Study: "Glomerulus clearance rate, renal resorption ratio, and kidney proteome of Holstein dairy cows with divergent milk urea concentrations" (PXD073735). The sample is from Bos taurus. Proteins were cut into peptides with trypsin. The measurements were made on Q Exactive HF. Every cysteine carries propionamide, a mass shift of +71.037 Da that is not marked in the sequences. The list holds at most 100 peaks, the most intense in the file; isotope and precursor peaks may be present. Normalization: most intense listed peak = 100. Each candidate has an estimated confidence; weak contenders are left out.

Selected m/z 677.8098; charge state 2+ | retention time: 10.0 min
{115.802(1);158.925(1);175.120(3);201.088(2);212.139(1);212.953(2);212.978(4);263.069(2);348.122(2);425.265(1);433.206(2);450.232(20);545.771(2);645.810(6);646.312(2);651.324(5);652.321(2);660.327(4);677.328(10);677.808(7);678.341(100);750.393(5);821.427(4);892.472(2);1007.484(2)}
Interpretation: AEM[Oxidation]DAAVSSCKR, probability 99%
Mods: oxidation on M3
Error: +2.5 ppm
Share of listed intensity explained: 22%
Bonds covered: 7 of 11
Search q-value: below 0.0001
Protein match: Methylmalonate-semialdehyde/malonate-semialdehyde dehydrogenase [acylating], mitochondrial (ALDH6A1, Q07536)
Location: 79-90
Protein's organism: Bos taurus
Measured neutral mass: 1353.605 Da
Residues whose order the peaks leave open: A1-E2, S8-K11
Assigned peaks:
677.808 precursor 2+
645.810 precursor-CH4SO 2+
750.393 y6
651.324 y5
821.427 y7
175.120 y1
1007.484 y9
652.321 y5 iso1
892.472 y8
646.312 precursor-CH4SO 2+ iso1
201.088 b2
348.122 b3